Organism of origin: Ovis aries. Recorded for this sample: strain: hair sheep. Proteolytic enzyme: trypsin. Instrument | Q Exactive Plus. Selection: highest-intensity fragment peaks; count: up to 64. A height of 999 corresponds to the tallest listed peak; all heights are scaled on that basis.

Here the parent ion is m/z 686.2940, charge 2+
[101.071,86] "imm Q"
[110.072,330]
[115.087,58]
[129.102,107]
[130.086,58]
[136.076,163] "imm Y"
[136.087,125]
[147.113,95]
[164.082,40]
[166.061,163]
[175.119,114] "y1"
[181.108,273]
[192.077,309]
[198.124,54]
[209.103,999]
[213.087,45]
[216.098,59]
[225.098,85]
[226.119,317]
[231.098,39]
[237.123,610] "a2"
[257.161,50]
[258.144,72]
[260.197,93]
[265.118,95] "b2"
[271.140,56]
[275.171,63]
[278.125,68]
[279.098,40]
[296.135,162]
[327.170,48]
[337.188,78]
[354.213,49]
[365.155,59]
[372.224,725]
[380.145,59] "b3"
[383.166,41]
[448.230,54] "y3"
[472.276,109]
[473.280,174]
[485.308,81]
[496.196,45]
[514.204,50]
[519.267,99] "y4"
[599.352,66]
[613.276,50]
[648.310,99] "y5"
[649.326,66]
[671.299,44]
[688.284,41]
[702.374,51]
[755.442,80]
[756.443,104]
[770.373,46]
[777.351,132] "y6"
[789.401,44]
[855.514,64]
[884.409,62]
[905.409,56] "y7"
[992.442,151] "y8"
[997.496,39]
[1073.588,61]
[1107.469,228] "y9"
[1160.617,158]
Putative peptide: TYDSQEEASWR, confident, 99%
Modifications: none
Elemental formula: C58H82N16O23
Error: -0.3 ppm
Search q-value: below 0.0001
Stretches of unproven order: T1-Y2, S9-W10